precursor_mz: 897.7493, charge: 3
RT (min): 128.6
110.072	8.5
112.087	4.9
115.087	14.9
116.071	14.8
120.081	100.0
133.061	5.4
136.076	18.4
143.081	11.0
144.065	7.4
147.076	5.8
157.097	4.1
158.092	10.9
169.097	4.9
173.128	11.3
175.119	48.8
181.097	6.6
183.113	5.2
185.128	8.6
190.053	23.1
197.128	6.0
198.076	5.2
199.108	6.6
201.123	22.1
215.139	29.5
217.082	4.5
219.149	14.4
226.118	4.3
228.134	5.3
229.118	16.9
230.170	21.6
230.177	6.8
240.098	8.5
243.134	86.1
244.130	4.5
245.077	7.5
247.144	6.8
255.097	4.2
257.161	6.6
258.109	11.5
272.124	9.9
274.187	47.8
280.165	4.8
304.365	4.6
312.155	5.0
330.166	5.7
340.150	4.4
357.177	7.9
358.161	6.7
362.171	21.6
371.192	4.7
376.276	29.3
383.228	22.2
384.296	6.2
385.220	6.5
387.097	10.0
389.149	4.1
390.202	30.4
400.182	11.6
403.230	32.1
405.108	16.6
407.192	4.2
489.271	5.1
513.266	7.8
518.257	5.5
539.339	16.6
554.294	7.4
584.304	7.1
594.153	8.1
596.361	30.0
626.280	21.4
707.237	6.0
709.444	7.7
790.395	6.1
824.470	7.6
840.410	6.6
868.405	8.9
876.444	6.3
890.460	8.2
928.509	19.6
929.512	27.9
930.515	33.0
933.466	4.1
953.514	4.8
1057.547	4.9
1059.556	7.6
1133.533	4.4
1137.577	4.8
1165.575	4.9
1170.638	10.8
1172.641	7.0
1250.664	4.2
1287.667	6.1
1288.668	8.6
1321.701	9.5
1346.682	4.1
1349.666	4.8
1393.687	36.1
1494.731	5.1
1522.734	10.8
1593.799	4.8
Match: [+42.0106]-M[+15.9949]EC[+57.0215]DLMETDILESLEDLGYK[+229.1629], probability 0.90
Molecular formula: C111[13C]4H184N23[15N]O43S3
Error: +1.7 ppm
Matched intensity: 14%
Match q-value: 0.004
Source protein: Protein FAM98A (FAM98A, Q8NCA5)
Protein positions: 1-20
Order taken from the database: E2-D4, M6-L14
Peaks accounted for:
- 376.276: y1
- 539.339: y2
- 596.361: y3
- 709.444: y4
- 824.470: y5
- 953.514: y6
- 190.053: b1
- 594.153: b4
- 707.237: b5
- 255.097: b2-CH4SO
- 136.076: Imm-Y
- 230.170: cleaved tag

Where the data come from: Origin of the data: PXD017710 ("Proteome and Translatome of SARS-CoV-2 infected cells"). This sample is of Homo sapiens origin. Sample conditions: run type: fraction series; material: cells; fraction: 2. Proteolytic enzyme: trypsin. The instrument in this experiment was Q Exactive HF; ions were fragmented by HCD.